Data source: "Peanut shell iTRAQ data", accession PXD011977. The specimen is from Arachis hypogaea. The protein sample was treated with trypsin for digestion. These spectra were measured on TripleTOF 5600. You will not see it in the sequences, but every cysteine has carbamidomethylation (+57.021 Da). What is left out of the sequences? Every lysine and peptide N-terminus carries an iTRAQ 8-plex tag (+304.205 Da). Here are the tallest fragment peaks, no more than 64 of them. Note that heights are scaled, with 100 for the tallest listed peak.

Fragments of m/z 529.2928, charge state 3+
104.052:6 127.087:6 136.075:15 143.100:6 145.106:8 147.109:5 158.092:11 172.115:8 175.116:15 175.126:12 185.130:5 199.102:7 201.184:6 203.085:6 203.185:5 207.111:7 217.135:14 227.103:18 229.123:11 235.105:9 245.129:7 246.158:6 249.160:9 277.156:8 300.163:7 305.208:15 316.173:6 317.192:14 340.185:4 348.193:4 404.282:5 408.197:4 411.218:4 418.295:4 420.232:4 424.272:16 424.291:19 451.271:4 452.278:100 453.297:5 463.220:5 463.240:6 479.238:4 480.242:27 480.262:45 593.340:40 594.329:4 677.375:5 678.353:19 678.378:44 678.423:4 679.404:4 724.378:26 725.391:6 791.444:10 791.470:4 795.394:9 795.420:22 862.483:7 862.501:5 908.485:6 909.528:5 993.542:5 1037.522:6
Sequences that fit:
* FPELAMIYAAR 0.99
PTMs: only the fixed ones
Chemical formula: C67[13C]7H116N17[15N]O18S
Precursor mass error: -4.7 ppm
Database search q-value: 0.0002
Residues the ladder does not order: P2-E3
Explained peaks:
y1: 175.116
y2: 246.158
y3: 317.192
y4: 480.262
y5: 593.340
y6: 724.378
y7: 795.420
y8: 908.485
b1: 452.278
b3: 678.378
b4: 791.470
b5: 862.501
b6: 993.542
y1-NH3: 158.092
y3-NH3: 300.163
a1: 424.291
int. LA: 185.130
int. AM: 203.085
int. PE: 227.103
int. IY-CO: 249.160
int. IY: 277.156
int. PEL: 340.185
int. IYA: 348.193
int. MIY: 408.197
Imm-M: 104.052
Imm-Y: 136.075